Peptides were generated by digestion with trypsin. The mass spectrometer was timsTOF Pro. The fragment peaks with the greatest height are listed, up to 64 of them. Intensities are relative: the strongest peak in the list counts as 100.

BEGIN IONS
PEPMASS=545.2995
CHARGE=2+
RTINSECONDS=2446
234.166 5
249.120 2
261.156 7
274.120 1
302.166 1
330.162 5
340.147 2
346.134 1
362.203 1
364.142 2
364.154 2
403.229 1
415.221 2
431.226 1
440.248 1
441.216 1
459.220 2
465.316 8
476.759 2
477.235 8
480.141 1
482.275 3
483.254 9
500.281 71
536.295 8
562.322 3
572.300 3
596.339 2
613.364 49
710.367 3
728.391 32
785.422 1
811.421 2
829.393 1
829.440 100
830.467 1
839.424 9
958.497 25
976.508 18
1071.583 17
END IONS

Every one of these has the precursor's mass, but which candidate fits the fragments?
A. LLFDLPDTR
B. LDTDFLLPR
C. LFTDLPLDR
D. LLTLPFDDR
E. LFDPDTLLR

Choice C, LFTDLPLDR. b and y ions that find a matching peak: 1 for A, 2 for B, 10 for C, 1 for D and 4 for E.

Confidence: 99%
Labelled peaks:
mz,ion
829.440,y7
500.281,y4
613.364,y5
728.391,y6
958.497,y8-H2O
976.508,y8
483.254,y4-NH3
536.295,precursor-H2O(2+)
477.235,b4
261.156,b2
330.162,int(TDL)
482.275,y4-H2O
572.300,b5-H2O
415.221,y7(2+)
811.421,y7-H2O
596.339,y5-NH3
459.220,b4-H2O
362.203,b3
403.229,y3